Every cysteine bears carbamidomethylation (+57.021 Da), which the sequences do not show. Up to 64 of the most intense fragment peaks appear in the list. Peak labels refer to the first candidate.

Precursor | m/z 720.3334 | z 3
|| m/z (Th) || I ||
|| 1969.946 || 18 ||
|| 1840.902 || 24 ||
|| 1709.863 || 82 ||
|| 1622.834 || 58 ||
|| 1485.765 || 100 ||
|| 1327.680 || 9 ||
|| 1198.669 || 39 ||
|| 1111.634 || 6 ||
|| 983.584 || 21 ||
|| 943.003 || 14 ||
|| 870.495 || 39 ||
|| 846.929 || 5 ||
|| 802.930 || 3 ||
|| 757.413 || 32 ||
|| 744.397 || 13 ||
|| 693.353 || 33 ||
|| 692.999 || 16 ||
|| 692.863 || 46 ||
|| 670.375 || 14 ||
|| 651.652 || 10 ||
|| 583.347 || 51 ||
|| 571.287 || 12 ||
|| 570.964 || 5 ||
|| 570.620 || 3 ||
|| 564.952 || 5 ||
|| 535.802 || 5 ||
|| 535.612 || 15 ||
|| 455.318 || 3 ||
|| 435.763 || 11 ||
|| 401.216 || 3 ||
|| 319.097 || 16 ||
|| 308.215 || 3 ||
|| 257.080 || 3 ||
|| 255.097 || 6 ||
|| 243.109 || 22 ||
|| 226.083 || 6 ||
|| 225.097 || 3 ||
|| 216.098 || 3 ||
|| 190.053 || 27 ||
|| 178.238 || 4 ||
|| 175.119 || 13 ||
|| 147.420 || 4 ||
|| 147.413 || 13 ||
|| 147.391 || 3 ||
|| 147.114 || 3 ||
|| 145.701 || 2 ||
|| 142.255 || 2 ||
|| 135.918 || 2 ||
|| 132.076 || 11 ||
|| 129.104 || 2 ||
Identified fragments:
1485.77 y14+
1709.86 y16+
1622.83 y15+
692.86 y13++
190.05 b1+
1840.90 y17+
1969.95 y18+
319.10 b2+
175.12 y1+
435.76 y7++
255.10 b2-CH4SO+
846.93 y16-NH3++
535.80 y9++
401.22 y3+
216.10 internal TGG
225.10 internal SH
Best match: [Acetyl]-M[Oxidation]EMSHTGGAEAESLLRPER (0.99)
Chemical formula: C87H143N27O33S2 | Precursor error: +0.0 ppm | Matched intensity: 50% | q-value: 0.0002 | Protein match: Equilibrative nucleoside transporter 1-like isoform X1 (LOC113494769, A0A7E5VL69) | Taxon: Trichoplusia ni | Order not fixed by the main ion series: G7-E10, A11-E12, S13-R16, P17-E18

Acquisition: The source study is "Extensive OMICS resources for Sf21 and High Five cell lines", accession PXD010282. Species listed for the study: Spodoptera frugiperda and Trichoplusia ni. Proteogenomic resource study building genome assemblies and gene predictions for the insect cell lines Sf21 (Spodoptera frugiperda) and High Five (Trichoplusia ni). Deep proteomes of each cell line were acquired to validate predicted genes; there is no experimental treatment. Sample conditions: strain: High Five; material: cells; extract: tryptic peptides, high pH reversed-phase prefractionated; method: MaxQuant Andromeda peak list, HCD FTMS. Cleaved with trypsin. Multiply charged fragments may be listed at their singly charged m/z, since the data were charge-deconvoluted.